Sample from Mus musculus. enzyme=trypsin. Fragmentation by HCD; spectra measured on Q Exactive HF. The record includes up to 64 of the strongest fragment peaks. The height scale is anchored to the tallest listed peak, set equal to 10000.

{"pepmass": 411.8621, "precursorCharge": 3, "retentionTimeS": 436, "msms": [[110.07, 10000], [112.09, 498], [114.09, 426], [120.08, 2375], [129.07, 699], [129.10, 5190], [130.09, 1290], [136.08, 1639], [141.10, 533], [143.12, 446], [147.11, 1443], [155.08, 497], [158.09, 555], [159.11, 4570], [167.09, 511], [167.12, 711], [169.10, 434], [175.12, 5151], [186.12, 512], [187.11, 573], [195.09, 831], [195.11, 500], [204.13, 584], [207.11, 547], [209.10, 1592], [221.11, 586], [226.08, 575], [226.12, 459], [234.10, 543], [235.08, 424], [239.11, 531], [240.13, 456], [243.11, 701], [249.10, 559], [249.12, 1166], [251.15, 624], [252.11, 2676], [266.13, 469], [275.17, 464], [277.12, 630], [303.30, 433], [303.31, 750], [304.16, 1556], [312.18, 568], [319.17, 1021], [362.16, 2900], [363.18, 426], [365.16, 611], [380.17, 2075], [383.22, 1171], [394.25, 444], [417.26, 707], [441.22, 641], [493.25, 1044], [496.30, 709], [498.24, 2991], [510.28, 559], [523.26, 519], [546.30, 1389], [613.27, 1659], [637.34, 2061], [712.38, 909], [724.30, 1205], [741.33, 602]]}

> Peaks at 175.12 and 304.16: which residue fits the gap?
The gap amounts to 129.04; the matching residue is glutamate (E) at residue mass 129.04.

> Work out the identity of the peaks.
175.12 y1, 304.16 y2, 441.22 y3, 221.11 y3++, 498.24 y4, 613.27 y5, 741.33 y6, 252.11 b2, 380.17 b3, 493.25 b4, 158.09 y1-NH3, 724.30 y6-NH3, 234.10 b2-H2O, 235.08 b2-NH3, 362.16 b3-H2O, 167.09 internal-GH-CO, 195.09 internal-GH, 243.11 internal-NQ, 110.07 imm(H), 112.09 imm(R-NH3)

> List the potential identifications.
HNQLQDGHER
Match probability: 99%

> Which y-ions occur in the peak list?
y1, y2, y3, y4, y5 and y6.

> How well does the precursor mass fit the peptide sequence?
The calculated m/z is 411.8622, so the error is -0.1 ppm.

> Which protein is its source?
SWI/SNF-related matrix-associated actin-dependent regulator of chromatin subfamily D member 2 (Smarcd2, Q99JR8), residues 341 to 350.